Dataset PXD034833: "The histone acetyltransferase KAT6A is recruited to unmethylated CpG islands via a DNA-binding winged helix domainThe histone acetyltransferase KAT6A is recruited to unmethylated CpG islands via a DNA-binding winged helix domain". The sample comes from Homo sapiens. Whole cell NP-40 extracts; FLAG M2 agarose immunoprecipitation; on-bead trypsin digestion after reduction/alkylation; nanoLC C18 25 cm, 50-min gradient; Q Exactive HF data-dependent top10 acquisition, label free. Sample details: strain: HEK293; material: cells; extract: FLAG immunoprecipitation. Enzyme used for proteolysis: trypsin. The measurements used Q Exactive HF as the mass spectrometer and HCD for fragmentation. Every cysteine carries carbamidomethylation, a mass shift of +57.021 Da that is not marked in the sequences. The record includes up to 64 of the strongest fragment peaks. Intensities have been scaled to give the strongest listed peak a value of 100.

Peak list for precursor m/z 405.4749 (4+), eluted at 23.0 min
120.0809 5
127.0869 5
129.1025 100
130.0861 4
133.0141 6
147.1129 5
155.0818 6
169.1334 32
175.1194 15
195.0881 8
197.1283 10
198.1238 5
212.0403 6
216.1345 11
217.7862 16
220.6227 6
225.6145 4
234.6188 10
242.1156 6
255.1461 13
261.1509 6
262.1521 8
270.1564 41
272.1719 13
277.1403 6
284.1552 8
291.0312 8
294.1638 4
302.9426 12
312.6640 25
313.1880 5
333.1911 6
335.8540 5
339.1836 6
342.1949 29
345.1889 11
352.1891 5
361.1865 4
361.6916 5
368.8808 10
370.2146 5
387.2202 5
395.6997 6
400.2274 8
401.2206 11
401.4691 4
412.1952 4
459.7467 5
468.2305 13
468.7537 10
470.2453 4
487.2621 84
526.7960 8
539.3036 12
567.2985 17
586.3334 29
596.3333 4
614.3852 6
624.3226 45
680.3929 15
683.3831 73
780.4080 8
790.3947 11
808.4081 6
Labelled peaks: 175.1194 y1 +R, 272.1719 y2 +P, 400.2274 y3 +Q, 487.2621 y4 +S, 586.3334 y5 +V, 683.3831 y6 +P, 342.1949 y6²⁺, 526.7960 y10²⁺, 294.1638 b2 +HR, 468.2305 b4 +SS, 234.6188 b4²⁺, 567.2985 b5 +V, 284.1552 b5²⁺, 624.3226 b6 +G, 312.6640 b6²⁺, 361.1865 b7²⁺ +P, 808.4081 b8 +S, 468.7537 b9²⁺ +K, 345.1889 b10³⁺ +P, 255.1461 y2-NH3, 333.1911 y6-H2O²⁺, 277.1403 b2-NH3, 225.6145 b4-H2O²⁺, 352.1891 b7-H2O²⁺, 790.3947 b8-H2O, 395.6997 b8-H2O²⁺, 459.7467 b9-H2O²⁺, 539.3036 a5, 780.4080 a8, 401.2206 precursor-NH3⁴⁺, 127.0869 internal GP-CO, 155.0818 internal GP, 169.1334 internal PV-CO, 197.1283 internal PV, 198.1238 internal SK-H2O, 216.1345 internal SK, 242.1156 internal GPS, 313.1880 internal PSK, 401.4691 precursor-NH3⁴⁺+i
Suggested sequence: HRSSVGPSKPVSQPR
Confidence in the match: firm
Not ruled out: nothing close
Modified residues: none | Elemental formula: C68H115N25O21 | Mass error: +0.3 ppm | Bond coverage: 12 of 14 | Source protein: Spindlin-1 (SPIN1, Q9Y657) | Residues: 36-50 | Measured neutral mass: 1617.870 Da